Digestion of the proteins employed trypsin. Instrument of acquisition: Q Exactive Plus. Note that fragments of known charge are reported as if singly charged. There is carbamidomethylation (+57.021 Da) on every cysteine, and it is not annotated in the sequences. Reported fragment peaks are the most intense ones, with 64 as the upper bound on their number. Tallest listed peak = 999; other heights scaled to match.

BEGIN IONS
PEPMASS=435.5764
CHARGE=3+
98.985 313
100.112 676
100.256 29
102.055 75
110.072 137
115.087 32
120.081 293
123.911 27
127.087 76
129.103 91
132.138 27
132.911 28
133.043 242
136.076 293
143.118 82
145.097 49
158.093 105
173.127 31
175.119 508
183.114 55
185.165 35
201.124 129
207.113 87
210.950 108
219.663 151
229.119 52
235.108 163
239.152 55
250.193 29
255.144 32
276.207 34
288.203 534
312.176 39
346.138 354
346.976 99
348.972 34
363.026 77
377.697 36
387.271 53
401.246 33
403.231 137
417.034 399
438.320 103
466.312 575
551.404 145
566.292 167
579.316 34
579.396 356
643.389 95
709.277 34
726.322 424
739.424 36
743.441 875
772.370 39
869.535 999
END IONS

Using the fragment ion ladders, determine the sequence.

The 3+ precursor ion, m/z 435.5764, has neutral mass 1303.707 Da.

y series, read from the C-terminus, beginning at water plus a proton (19.018):
y1 175.119: +156.101 = R
y2 288.203: +113.084 = L/I
y3 403.231: +115.028 = D
y4 566.292: +163.061 = Y
y5 726.322: +160.030 = C(+57.02)
MH+ - last y ion: 578.39 = residues not identified by this step

b ladder, starting at 1.007 for a proton, read from the N-terminus:
b 466.312: +465.305 = residues not identified by this step
b 579.396: +113.084 = L/I
b 739.424: +160.028 = C(+57.02)

These singly charged ions give only part of the sequence: <gap 465.305>LCYDLR. L is written for L/I.

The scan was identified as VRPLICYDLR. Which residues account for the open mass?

Gap 465.305 -> VRPL (465.306)
Whole peptide: calculated 1303.707 Da, measured 1303.707.

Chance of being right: 0.99
Peaks accounted for: b2-NH3 2+ = 120.081; imm. C(cam) = 133.043; imm. Y = 136.076; y1-NH3 = 158.093; y1 = 175.119; b2-NH3 = 239.152; y2 = 288.203; y3 = 403.231; a4 = 438.320; b4 = 466.312; a5 = 551.404; y4 = 566.292; b5 = 579.396; y5 = 726.322; b6 = 739.424